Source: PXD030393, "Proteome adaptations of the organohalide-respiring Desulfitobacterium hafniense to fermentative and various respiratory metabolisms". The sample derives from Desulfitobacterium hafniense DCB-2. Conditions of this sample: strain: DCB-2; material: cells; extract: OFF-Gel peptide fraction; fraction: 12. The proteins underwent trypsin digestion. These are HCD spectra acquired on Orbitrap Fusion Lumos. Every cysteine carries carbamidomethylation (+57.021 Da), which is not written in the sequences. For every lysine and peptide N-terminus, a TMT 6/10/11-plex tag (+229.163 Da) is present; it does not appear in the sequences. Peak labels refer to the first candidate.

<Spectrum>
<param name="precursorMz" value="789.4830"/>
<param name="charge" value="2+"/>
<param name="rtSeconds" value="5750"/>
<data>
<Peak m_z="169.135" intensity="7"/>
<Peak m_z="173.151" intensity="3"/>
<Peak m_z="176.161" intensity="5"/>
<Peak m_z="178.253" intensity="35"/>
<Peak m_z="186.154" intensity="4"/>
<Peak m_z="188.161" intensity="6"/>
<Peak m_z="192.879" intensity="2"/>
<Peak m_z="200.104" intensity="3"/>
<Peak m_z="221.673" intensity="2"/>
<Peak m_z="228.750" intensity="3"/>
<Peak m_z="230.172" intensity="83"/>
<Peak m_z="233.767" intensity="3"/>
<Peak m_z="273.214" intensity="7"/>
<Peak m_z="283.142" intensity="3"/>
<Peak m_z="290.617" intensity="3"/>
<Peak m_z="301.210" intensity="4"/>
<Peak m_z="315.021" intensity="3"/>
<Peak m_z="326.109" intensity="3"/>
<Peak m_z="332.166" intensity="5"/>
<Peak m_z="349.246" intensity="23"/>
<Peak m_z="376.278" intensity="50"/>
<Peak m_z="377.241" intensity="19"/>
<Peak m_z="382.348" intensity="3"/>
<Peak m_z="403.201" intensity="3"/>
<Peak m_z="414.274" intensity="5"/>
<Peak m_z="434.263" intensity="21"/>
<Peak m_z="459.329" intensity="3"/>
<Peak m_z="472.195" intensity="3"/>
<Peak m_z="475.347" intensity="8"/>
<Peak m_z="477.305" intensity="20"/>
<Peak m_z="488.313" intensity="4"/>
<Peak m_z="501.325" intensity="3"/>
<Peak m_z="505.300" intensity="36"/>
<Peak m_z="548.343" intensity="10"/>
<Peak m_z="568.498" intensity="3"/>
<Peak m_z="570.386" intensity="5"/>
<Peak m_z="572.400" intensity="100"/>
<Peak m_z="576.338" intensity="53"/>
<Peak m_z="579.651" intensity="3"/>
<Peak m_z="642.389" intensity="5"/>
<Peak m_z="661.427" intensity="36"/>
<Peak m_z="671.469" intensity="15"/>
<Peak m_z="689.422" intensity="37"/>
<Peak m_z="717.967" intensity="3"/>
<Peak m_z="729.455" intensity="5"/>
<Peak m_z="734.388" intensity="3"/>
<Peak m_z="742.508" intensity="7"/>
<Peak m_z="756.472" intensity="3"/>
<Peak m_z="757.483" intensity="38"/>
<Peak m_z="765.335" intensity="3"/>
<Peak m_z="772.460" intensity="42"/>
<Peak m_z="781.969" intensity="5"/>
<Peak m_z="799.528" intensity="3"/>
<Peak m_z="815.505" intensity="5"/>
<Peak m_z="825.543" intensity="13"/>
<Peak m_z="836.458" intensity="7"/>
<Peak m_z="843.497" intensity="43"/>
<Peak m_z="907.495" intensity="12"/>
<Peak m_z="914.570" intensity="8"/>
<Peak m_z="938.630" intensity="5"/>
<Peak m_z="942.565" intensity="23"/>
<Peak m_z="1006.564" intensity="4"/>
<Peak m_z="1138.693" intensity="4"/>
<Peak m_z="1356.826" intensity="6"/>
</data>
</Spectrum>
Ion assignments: 376.278: y1 +K, 475.347: y2 +V, 572.400: y3 +P, 671.469: y4 +V, 742.508: y5 +A, 377.241: b1 +F, 434.263: b2 +G, 505.300: b3 +A, 576.338: b4 +A, 689.422: b5 +I, 836.458: b6 +M[Oxidation], 907.495: b7 +A, 1006.564: b8 +V, 825.543: y6-CH4SO, 938.630: y7-CH4SO, 772.460: b6-CH4SO, 843.497: b7-CH4SO, 942.565: b8-CH4SO, 1138.693: b10-CH4SO, 349.246: a1, 477.305: a3, 548.343: a4, 661.427: a5, 757.483: p-CH4SO++, 200.104: internal-GAA, 332.166: internal-AIM[Oxidation], 403.201: internal-AAIM[Oxidation], 230.172: intact tag
Candidate peptides:
  FGAAIM[Oxidation]AVPVK, 0.99
Formula: C68[13C]8H126N14[15N]2O17S
Calculated mass: 1576.9417 Da
Mass error: +6.2 ppm
Backbone bonds with an ion: 10 of 10
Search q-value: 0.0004
Protein: 2-C-methyl-D-erythritol 4-phosphate cytidylyltransferase (ispD, B8G1T8)
Location: 127-137